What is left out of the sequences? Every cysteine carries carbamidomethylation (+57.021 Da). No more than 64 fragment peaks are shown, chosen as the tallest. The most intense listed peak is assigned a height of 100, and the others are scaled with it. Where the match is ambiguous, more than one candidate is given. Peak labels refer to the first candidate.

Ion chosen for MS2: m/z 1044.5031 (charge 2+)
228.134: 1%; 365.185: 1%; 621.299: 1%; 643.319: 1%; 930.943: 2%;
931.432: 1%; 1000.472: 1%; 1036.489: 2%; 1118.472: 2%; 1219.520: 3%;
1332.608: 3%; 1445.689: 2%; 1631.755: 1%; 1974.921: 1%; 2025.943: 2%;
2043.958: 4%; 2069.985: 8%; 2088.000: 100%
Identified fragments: [(1332.608, "y11"), (1445.689, "y12"), (1974.921, "y19"), (2088.000, "precursor")]
First choice: LAASGEGGLQELSGH[+15.9949]FENQK
Confidence: very weak, 25%
Measured neutral mass: 2086.992 Da

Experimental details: The origin of the sample is Homo sapiens. Experimental condition: strain: HEK293; material: nuclear extract; extract: biotinylated RNA oligonucleotide pull-down. Digestion: trypsin. Data were collected on Q Exactive. Fragment peaks have been charge-reduced to 1+ wherever their charge could be determined.